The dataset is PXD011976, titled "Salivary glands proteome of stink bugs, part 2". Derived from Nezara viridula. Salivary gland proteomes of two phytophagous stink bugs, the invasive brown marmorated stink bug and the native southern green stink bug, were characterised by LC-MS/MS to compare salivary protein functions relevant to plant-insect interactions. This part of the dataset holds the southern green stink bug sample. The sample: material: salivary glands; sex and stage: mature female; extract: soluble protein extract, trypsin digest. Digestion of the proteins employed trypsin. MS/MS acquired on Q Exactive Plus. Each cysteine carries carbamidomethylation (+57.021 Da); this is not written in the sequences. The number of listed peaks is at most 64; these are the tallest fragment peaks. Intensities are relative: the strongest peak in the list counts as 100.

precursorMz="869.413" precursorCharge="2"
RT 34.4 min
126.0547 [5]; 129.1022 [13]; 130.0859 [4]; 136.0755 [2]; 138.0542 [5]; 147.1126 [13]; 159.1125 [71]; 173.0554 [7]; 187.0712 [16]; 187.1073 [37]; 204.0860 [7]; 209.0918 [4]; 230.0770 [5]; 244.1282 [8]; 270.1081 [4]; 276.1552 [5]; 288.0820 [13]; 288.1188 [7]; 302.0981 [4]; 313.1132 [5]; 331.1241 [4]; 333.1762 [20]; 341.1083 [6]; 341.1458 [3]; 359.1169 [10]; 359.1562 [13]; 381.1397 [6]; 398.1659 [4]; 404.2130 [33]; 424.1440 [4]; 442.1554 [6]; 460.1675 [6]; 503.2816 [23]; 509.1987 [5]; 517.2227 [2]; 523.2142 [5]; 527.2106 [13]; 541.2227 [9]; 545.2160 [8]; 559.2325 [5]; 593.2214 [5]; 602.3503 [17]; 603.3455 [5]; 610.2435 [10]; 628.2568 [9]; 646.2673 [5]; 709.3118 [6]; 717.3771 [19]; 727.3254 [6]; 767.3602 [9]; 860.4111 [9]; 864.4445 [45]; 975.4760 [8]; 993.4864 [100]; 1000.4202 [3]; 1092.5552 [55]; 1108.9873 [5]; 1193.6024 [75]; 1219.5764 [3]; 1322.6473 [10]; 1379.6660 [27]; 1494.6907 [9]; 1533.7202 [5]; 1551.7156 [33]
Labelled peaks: y1 at 147.1126; y2 at 276.1552; y3 at 333.1762; y4 at 404.2130; y5 at 503.2816; y6 at 602.3503; y7 at 717.3771; y8 at 864.4445; y9 at 993.4864; y10 at 1092.5552; y11 at 1193.6024; y12 at 1322.6473; y13 at 1379.6660; y14 at 1494.6907; y15 at 1551.7156; b2 at 187.1073; b3 at 244.1282; b4 at 359.1562; b6 at 545.2160; b7 at 646.2673; y1-H2O at 129.1022; y1-NH3 at 130.0859; y9-H2O at 975.4760; y15-H2O²⁺ at 767.3602; b4-H2O at 341.1458; b5-H2O at 398.1659; b6-H2O at 527.2106; b7-H2O at 628.2568; b8-H2O at 727.3254; a2 at 159.1125; a6 at 517.2227; p-H2O²⁺ at 860.4111; int GD at 173.0554; int GE at 187.0712; int GDG at 230.0770; int GET-H2O at 270.1081; int GET at 288.1188; int DGE at 302.0981; int GDGE at 359.1169
Leading candidate: SVGDGETVEFDVVAGEK (99%)
Elemental formula: C74H116N18O30; Matched intensity: 84%; Backbone bonds with an ion: 15 of 16; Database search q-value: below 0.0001; Measured neutral mass: 1736.811 Da; Order not shown by the fragments: S1-V2